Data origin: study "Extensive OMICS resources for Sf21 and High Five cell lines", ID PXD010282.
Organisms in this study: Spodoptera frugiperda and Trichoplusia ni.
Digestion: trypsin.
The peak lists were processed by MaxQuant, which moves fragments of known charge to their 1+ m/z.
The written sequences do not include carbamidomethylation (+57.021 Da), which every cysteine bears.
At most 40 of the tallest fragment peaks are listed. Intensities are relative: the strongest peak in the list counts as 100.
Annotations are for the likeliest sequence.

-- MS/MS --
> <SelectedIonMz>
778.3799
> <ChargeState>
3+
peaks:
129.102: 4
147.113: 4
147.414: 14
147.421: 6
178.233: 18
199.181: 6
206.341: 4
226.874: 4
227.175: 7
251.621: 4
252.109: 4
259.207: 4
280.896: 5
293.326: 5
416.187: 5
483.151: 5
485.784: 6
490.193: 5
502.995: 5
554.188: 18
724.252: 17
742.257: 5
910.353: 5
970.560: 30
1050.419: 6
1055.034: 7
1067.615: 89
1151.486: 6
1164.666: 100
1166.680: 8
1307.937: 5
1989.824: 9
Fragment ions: 147.113 is y_1; 970.560 is y_9; 485.784 is y_9^2; 1067.615 is y_10; 1164.666 is y_11; 483.151 is b_4; 554.188 is b_5; 742.257 is b_7; 910.353 is b_9; 129.102 is y_1-H2O; 724.252 is b_7-H2O; 490.193 is b_10-H2O^2; 1050.419 is b_11-H2O
Candidate: DDDHASTPASATPPPSINALVEK - probable, 90%
Chemical formula: C99H157N27O38; Precursor mass error: -0.2 ppm; Share of listed intensity explained: 70%; Backbone bonds with an ion: 8 of 22; Protein's organism: Trichoplusia ni